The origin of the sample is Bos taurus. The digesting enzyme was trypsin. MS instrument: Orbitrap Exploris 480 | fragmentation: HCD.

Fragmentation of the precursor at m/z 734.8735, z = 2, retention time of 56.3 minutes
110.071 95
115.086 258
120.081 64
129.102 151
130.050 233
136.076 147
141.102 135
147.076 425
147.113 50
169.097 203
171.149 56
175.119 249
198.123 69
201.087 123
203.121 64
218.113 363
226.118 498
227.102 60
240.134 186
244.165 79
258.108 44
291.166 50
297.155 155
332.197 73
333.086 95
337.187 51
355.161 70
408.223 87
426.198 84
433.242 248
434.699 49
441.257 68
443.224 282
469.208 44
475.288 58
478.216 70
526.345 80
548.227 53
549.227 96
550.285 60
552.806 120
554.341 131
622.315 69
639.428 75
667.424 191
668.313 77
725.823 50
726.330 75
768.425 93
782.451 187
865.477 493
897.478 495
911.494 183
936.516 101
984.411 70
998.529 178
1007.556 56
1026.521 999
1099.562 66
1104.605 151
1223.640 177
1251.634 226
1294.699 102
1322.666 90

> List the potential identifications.
- RGVQIIDDEPQAQ | very strong, 99%

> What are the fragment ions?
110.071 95 none
115.086 258 none
120.081 64 none
129.102 151 none
130.050 233 y1-17
136.076 147 none
141.102 135 none
147.076 425 y1
147.113 50 none
169.097 203 none
171.149 56 none
175.119 249 none
198.123 69 none
201.087 123 y2-17
203.121 64 none
218.113 363 y2
226.118 498 none
227.102 60 none
240.134 186 none
244.165 79 none
258.108 44 none
291.166 50 none
297.155 155 int PQA
332.197 73 none
333.086 95 none
337.187 51 none
355.161 70 int EPQ
408.223 87 none
426.198 84 y4-17
433.242 248 none
434.699 49 none
441.257 68 b4
443.224 282 y4
469.208 44 none
475.288 58 none
478.216 70 none
526.345 80 a5
548.227 53 none
549.227 96 none
550.285 60 none
552.806 120 none
554.341 131 b5
622.315 69 none
639.428 75 a6
667.424 191 b6
668.313 77 none
725.823 50 none
726.330 75 none
768.425 93 none
782.451 187 b7
865.477 493 none
897.478 495 b8
911.494 183 none
936.516 101 none
984.411 70 none
998.529 178 a9
1007.556 56 none
1026.521 999 b9
1099.562 66 none
1104.605 151 none
1223.640 177 a11
1251.634 226 b11
1294.699 102 none
1322.666 90 b12

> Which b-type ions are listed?
b4, b5, b6, b7, b8, b9, b11 and b12.

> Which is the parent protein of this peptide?
Ras-related protein Rab-21 (RAB21, Q17R06), residues 200 to 212.

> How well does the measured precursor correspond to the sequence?
Calculated m/z: 734.8732; error: +0.5 ppm.